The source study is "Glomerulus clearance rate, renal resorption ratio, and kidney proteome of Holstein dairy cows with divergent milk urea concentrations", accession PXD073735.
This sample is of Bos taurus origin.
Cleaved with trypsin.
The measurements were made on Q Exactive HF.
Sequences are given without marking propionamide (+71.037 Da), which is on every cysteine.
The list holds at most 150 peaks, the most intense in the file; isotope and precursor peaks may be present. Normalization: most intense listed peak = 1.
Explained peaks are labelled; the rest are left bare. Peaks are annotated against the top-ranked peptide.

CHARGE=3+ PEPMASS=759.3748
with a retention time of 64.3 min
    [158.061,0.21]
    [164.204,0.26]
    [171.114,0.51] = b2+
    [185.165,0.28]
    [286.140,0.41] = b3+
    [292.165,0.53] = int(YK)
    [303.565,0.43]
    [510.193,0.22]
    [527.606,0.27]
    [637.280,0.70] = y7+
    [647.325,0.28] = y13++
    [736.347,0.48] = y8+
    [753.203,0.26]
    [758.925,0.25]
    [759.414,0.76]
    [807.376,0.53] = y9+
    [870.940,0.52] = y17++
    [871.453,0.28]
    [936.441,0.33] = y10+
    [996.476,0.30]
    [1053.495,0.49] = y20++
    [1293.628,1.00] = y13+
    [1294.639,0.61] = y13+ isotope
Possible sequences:
* VADSYGVYKPLFEAVSDSSGGK	high
Modified residues: none | Monoisotopic mass: 2275.1008 Da | Precursor error: +0.8 ppm | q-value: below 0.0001 | Source protein: V-type proton ATPase subunit d 2 (ATP6V0D2, Q2KJB6) | Residues: 267-288 | Species: Bos taurus | Residues whose order the peaks leave open: V1-A2, S4-Y5, G6-K9, P10-F12, S16-K22